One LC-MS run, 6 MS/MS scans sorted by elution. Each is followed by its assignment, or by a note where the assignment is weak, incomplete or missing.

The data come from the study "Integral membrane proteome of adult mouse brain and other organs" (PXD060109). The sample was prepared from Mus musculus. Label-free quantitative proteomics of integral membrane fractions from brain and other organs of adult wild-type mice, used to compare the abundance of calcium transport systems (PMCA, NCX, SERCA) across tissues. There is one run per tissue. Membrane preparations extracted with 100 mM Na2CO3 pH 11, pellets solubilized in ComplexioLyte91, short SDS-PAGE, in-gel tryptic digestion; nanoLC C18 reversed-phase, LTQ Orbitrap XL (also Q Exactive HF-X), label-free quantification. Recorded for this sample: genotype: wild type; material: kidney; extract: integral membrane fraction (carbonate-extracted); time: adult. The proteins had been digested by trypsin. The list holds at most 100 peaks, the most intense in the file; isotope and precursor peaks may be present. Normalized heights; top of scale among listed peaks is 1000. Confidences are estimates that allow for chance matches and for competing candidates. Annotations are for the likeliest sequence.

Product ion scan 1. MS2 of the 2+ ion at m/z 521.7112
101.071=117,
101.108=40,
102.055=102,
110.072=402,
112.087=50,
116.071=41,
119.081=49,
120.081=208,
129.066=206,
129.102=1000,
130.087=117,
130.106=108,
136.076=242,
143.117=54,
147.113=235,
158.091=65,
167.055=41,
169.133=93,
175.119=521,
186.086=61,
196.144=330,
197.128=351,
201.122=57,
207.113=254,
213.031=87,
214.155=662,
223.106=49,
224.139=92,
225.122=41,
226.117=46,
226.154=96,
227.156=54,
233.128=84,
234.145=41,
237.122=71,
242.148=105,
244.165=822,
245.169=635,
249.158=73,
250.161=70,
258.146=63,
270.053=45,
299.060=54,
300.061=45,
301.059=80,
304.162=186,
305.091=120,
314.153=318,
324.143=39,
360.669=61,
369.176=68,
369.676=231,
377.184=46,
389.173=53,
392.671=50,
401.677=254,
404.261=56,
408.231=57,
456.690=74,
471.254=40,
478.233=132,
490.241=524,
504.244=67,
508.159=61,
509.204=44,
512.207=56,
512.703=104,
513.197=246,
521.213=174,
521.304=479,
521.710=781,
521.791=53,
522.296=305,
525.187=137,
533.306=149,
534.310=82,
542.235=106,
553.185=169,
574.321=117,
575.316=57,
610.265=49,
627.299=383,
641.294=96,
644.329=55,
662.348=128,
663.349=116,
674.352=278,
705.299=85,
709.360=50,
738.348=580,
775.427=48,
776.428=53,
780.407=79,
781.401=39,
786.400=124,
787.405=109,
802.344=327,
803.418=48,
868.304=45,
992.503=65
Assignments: 175.119 y1 +R, 304.162 y2 +E, 490.241 y3 +W, 627.299 y4 +H, 314.153 y4++, 305.091 b3 +C[Carbamidomethyl]SG, 553.185 b5 +Q[Ammonia-loss]H, 868.304 b7 +WE, 158.091 y1-NH3, 389.173 y6-H2O++, 525.187 a5, 512.703 precursor-H2O++, 513.197 precursor-NH3++, 521.710 precursor++, 102.055 immonium E, 110.072 immonium H, 112.087 immonium R-NH3
Putative IDs: {"C[Carbamidomethyl]SGQ[Ammonia-loss]HWER": "long shot"}

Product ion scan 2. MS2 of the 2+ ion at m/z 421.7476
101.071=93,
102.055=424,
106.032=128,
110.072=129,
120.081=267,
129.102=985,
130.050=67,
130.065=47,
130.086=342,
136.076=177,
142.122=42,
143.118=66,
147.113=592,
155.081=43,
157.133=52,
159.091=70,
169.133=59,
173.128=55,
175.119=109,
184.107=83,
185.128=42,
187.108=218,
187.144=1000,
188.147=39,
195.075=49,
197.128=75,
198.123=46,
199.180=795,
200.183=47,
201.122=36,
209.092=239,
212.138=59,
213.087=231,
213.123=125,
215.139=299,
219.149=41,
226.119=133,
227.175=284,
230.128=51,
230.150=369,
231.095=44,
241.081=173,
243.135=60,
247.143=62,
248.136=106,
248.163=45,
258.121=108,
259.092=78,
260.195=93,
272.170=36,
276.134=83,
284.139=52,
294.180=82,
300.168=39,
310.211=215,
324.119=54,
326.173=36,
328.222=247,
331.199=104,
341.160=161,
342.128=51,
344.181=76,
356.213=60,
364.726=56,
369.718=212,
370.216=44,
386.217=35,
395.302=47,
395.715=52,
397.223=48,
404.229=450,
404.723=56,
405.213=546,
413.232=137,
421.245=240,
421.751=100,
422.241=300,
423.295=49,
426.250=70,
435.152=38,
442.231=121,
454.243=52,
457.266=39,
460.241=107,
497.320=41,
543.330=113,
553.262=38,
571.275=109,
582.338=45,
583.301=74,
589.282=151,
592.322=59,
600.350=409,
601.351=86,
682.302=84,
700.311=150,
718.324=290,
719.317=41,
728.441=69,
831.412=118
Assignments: 147.113 y1 +K, 260.195 y2 +L, 543.330 y4 +PW, 272.170 y4++, 600.350 y5 +G, 728.441 y6 +K, 364.726 y6++, 300.168 b3 +NKG, 397.223 b4 +P, 583.301 b5 +W, 129.102 y1-H2O, 130.086 y1-NH3, 356.213 y6-NH3++, 226.119 b2-NH3, 413.232 precursor-NH3++, 421.751 precursor++, 159.091 immonium W, 601.351 y5 isotope
Putative IDs: {"NKGPWLK": "near certain"}
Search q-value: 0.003
Organism: Mus musculus

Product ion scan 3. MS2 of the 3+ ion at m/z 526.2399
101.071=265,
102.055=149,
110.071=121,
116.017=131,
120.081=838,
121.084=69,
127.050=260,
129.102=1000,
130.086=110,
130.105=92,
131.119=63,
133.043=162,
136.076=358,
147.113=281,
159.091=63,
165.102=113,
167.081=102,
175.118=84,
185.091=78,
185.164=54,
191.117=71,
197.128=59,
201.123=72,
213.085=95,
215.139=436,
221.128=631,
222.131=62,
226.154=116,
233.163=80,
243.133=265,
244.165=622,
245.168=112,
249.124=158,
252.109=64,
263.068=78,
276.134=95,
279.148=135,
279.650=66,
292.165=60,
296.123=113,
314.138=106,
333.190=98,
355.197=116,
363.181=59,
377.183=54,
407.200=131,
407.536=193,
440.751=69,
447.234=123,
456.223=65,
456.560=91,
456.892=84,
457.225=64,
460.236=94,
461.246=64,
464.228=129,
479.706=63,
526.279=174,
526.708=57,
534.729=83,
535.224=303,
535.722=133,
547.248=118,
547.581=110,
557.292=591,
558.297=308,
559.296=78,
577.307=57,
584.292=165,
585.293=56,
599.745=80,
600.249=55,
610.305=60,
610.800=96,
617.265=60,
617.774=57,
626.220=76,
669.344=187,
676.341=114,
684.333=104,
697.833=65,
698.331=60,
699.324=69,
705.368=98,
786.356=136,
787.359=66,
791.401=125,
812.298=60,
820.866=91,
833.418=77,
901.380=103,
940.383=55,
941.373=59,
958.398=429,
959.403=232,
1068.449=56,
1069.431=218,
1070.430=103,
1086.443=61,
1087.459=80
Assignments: 147.113 y1 +K, 333.190 y2 +W, 447.234 y3 +N, 584.292 y4 +H, 699.324 y5 +D, 786.356 y6 +S, 901.380 y7 +D, 958.398 y8 +G, 479.706 y8++, 1086.443 y9 +Q, 617.265 y10++ +F, 243.133 b2 +IQ[Deamidated], 129.102 y1-H2O, 130.086 y1-NH3, 940.383 y8-H2O, 941.373 y8-NH3, 1068.449 y9-H2O, 1069.431 y9-NH3, 534.729 y9-H2O++, 535.224 y9-NH3++, 215.139 a2, 377.183 internal TFQ, 101.071 immonium Q, 110.071 immonium H, 120.081 immonium F, 159.091 immonium W, 121.084 immonium F isotope, 130.105 y1-H2O isotope, 535.722 y9-NH3++ isotope, 585.293 y4 isotope, 787.359 y6 isotope, 959.403 y8 isotope, 1070.430 y9-NH3 isotope
Putative IDs: {"IQ[Deamidated]TFQGDSDHNWK": "near certain"}
Organism: Mus musculus

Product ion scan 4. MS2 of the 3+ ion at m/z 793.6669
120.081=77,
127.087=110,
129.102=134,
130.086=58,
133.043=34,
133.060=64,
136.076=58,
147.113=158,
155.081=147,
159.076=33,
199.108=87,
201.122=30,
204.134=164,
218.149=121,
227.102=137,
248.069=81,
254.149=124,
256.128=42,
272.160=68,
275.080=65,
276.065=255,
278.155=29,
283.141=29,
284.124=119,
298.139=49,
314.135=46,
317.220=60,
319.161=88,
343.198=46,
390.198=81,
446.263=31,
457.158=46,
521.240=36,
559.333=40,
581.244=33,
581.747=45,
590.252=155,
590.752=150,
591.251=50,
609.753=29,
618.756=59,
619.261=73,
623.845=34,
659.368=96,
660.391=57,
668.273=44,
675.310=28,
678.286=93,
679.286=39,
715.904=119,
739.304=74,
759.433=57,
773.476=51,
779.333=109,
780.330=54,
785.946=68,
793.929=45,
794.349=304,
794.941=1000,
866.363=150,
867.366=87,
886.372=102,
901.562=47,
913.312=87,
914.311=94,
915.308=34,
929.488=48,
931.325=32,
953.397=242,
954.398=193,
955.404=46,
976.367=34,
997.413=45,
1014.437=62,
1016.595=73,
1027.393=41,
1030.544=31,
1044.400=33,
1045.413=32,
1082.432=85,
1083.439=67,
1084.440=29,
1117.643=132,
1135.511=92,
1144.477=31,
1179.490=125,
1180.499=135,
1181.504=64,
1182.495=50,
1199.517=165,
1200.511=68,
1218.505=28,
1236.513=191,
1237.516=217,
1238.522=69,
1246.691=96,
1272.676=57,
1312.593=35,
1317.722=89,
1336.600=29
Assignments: 147.113 y1 +K, 204.134 y2 +G, 319.161 y3 +D, 390.198 y4 +A, 678.286 y6 +C[Carbamidomethyl]Q, 779.333 y7 +T, 866.363 y8 +S, 953.397 y9 +S, 1082.432 y10 +E, 1179.490 y11 +P, 590.252 y11++, 1236.513 y12 +G, 618.756 y12++, 931.325 b8, 1044.400 b9 +L, 129.102 y1-H2O, 130.086 y1-NH3, 581.244 y11-H2O++, 1218.505 y12-H2O, 609.753 y12-H2O++, 913.312 b8-H2O, 254.149 internal VGP, 284.124 internal GPE, 314.135 internal PES, 120.081 immonium F, 133.043 immonium C(cam), 136.076 immonium Y, 581.747 y11-H2O++ isotope, 590.752 y11++ isotope, 591.251 y11++ 2nd isotope, 619.261 y12++ isotope, 679.286 y6 isotope, 780.330 y7 isotope, 867.366 y8 isotope, 914.311 b8-H2O isotope, 915.308 b8-H2O 2nd isotope, 954.398 y9 isotope, 955.404 y9 2nd isotope, 1083.439 y10 isotope, 1084.440 y10 2nd isotope, 1180.499 y11 isotope, 1181.504 y11 2nd isotope, 1237.516 y12 isotope, 1238.522 y12 2nd isotope
Putative IDs: {"FSC[Carbamidomethyl]NN[Deamidated]GYSLVGPESSTC[Carbamidomethyl]QADGK": "very likely", "FSC[Carbamidomethyl]N[Deamidated]NGYSLVGPESSTC[Carbamidomethyl]QADGK": "long shot"}
The peaks do not settle the modification site.
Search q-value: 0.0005
Organism: Mus musculus

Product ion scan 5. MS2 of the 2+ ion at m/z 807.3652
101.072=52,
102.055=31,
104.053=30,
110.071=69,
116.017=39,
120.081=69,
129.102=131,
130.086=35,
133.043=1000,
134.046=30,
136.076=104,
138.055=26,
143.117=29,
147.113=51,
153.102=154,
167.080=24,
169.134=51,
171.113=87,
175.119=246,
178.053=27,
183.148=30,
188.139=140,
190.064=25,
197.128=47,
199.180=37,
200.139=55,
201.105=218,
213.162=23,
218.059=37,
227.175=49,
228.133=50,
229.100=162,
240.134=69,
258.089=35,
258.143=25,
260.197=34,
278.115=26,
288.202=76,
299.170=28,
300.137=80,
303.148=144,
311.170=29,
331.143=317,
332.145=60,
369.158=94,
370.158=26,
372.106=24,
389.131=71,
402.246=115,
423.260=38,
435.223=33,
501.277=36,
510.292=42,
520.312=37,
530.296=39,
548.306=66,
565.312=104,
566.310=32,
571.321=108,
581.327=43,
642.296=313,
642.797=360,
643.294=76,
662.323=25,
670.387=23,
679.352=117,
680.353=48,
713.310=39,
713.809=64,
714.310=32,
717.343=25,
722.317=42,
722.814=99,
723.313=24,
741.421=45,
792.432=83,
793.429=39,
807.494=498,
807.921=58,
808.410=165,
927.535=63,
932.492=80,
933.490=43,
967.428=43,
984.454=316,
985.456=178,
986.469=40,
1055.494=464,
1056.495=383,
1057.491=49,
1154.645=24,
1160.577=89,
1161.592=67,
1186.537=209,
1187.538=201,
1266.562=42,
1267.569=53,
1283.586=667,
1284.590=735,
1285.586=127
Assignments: none
Putative IDs: unidentified

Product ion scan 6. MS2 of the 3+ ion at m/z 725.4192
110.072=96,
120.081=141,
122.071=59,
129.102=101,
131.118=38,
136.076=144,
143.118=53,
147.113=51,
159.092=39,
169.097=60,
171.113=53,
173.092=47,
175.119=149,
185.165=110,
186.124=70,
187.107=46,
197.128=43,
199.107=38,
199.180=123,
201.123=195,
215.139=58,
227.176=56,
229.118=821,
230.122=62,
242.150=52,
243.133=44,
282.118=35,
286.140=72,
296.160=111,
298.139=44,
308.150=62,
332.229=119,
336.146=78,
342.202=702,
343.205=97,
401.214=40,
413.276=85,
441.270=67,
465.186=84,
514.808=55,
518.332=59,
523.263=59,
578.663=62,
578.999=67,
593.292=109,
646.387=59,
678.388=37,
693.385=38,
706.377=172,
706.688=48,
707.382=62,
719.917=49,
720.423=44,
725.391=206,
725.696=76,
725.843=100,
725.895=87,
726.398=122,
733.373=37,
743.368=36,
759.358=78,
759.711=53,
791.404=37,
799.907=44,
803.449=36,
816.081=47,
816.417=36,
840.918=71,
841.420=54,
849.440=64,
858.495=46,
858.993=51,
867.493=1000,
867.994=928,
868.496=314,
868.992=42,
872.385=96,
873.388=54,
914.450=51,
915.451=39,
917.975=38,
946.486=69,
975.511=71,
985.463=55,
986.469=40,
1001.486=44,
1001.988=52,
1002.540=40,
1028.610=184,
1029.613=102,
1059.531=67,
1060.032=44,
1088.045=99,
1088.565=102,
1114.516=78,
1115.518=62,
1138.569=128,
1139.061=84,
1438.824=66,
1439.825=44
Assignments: 147.113 y1 +K, 332.229 y2 +K[Carbamidomethyl], 518.332 y4 +SV, 646.387 y5 +Q, 1028.610 y9, 514.808 y9++, 1438.824 y13, 719.917 y13++, 867.493 y16++ +PPT, 229.118 b2 +VE, 342.202 b3 +L, 441.270 b4 +V, 129.102 y1-H2O, 858.495 y16-H2O++, 201.123 a2, 413.276 a4, 169.097 internal PA, 171.113 internal PT-CO, 173.092 internal TA, 187.107 internal SV, 197.128 internal VP, 199.107 internal PT, 215.139 internal EL-CO, 242.150 internal IQ, 243.133 internal EL, 296.160 internal PPT, 298.139 internal PAE, 593.292 internal PPTPAE, 230.122 b2 isotope, 343.205 b3 isotope, 720.423 y13++ isotope, 858.993 y16-H2O++ isotope, 867.994 y16++ isotope, 868.496 y16++ 2nd isotope, 868.992 y16++ 3rd isotope, 1029.613 y9 isotope, 1439.825 y13 isotope
Putative IDs: {"VELVPPTPAEIPTAIQSVK[Carbamidomethyl]K": "very likely"}
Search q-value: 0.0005
Organism: Mus musculus